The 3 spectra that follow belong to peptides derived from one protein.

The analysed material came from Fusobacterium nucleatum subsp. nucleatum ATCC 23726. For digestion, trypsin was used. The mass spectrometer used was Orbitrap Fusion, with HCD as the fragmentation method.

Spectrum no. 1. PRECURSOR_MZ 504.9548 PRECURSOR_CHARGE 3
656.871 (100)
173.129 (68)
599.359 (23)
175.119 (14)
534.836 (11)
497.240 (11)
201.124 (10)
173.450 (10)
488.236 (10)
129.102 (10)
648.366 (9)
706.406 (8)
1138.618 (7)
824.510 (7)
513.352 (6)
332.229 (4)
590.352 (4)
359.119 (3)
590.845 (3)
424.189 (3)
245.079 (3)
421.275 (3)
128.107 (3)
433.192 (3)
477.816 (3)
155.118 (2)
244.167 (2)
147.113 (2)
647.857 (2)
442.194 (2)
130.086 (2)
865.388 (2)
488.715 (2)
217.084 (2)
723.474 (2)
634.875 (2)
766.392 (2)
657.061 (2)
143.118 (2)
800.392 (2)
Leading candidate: TVDENITARPIKR (high)
Peaks accounted for:
175.119: y(1)
513.352: y(4)
421.275: y(7)(2+)
477.816: y(8)(2+)
534.836: y(9)(2+)
599.359: y(10)(2+)
656.871: y(11)(2+)
706.406: y(12)(2+)
201.124: b(2)
824.510: y(7)-NH3
590.352: y(10)-H2O(2+)
590.845: y(10)-NH3(2+)
173.129: a(2)
217.084: int DE-CO
245.079: int DE
359.119: int DEN

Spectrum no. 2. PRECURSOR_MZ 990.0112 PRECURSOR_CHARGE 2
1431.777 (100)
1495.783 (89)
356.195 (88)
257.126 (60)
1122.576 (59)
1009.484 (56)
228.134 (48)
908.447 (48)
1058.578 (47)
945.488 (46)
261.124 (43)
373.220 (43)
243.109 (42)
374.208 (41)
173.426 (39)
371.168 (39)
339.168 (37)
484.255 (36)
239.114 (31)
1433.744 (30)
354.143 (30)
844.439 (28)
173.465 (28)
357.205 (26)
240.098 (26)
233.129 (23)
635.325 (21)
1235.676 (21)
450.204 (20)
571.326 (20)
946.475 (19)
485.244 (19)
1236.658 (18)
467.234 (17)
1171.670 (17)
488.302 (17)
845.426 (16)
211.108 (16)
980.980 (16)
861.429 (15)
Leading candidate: INQQPYILTGTDM(+15.99)IEVK (high)
Peaks accounted for:
908.447: y(8)
1009.484: y(9)
1122.576: y(10)
1235.676: y(11)
1495.783: y(13)
228.134: b(2)
356.195: b(3)
484.255: b(4)
1058.578: y(10)-CH4SO
1171.670: y(11)-CH4SO
1431.777: y(13)-CH4SO
211.108: b(2)-NH3
339.168: b(3)-NH3
467.234: b(4)-NH3
371.168: int NQQ
374.208: int PYI

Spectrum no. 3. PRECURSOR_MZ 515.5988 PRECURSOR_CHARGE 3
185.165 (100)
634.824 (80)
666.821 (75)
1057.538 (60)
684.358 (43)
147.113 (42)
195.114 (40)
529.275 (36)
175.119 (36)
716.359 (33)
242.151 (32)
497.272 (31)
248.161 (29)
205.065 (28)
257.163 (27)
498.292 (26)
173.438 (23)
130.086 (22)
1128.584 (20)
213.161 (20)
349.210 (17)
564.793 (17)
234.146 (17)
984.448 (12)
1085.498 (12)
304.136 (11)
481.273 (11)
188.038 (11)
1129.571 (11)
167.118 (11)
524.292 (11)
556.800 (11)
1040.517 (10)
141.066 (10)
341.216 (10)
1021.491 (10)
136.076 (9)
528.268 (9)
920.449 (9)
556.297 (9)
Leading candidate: IVGM(+15.99)APYRYETTK (high)
Peaks accounted for:
147.113: y(1)
248.161: y(2)
349.210: y(3)
1057.538: y(8)
529.275: y(8)(2+)
1128.584: y(9)
564.793: y(9)(2+)
666.821: y(11)(2+)
716.359: y(12)(2+)
213.161: b(2)
130.086: y(1)-NH3
1040.517: y(8)-NH3
634.824: y(11)-CH4SO(2+)
684.358: y(12)-CH4SO(2+)
185.165: a(2)
205.065: int GM(+15.99)
304.136: int VGM(+15.99)
136.076: imm Y

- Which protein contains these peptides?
  Efflux ABC transporter, permease protein (HMPREF0397_0848, D5RCB3).

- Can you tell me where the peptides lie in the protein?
  IVGMAPYRYETTK (88-100), INQQPYILTGTDMIEVK (101-117), TVDENITARPIKR (249-261).

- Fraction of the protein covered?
  In residues: 43 of 400, or 11%.